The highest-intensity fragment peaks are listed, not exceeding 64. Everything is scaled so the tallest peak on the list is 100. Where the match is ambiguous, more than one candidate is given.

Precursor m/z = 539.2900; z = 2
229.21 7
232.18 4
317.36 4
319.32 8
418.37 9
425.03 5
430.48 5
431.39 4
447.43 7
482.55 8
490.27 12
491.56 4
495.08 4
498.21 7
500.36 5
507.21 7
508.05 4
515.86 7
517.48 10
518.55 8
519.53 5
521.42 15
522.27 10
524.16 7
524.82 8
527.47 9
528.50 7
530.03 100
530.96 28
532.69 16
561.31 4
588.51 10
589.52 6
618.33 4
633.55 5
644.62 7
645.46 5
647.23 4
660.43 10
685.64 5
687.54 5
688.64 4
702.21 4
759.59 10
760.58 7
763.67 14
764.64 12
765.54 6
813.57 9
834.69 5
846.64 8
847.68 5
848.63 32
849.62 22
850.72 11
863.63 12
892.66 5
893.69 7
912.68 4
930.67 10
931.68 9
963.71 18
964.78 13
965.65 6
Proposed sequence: GGEFVAVVSGR - confident
Modified residues: none
Error: +3.7 ppm
Matched intensity: 36%
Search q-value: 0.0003
Observed mass: 1076.565 Da
Residues whose order the peaks leave open: G10-R11
Ions assigned: 232.18 y2+ | 319.32 y3+ | 418.37 y4+ | 517.48 y5+ | 588.51 y6+ | 687.54 y7+ | 834.69 y8+ | 963.71 y9+ | 490.27 b5+ | 660.43 b7+ | 759.59 b8+ | 846.64 b9+ | 530.03 precursor-H2O++ | 847.68 b9+ iso1 | 964.78 y9+ iso1

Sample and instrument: This sample is of Selaginella moellendorffii origin. The sample: run type: fraction series; material: green tissue; extract: native protein extract, size exclusion chromatography; fraction: SEC fraction 05. Cleaved with trypsin. The data come from Orbitrap Fusion Lumos. Fragment tolerance: 0.5 m/z.